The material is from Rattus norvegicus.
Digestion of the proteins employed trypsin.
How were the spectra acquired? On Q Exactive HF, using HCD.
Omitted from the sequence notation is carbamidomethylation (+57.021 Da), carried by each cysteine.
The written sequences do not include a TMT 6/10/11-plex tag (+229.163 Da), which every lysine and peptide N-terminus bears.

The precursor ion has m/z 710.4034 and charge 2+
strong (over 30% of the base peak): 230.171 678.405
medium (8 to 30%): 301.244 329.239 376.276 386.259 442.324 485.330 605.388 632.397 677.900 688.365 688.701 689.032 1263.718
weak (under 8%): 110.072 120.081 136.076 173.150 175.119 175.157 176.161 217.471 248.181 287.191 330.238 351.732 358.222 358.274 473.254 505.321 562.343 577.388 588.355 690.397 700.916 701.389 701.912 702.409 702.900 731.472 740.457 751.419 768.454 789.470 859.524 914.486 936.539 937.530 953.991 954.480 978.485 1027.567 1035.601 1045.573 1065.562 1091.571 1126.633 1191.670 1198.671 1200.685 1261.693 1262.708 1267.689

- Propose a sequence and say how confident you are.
  VLYYM(+15.99)EK
ID confidence: 99%
Other candidates: -

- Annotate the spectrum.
  y1 = 376.276, y2 = 505.321, y5 = 978.485, y6 = 1091.571, b1 = 329.239, b2 = 442.324, b3 = 605.388, b4 = 768.454, y3-CH4SO = 588.355, y4-CH4SO = 751.419, y5-CH4SO = 914.486, y6-CH4SO = 1027.567, a1 = 301.244, a3 = 577.388, a4 = 740.457, prec-CH4SO++ = 678.405, imm(Y) = 136.076, whole tag = 230.171
Further peaks fit a co-eluting peptide: GVVFVQGEK (2+), giving b2 = 386.259, b3 = 485.330, y3 = 562.343, b4 = 632.397, y4 = 690.397, b5 = 731.472, y5 = 789.470, b6 = 859.524, y6 = 936.539, y7 = 1035.601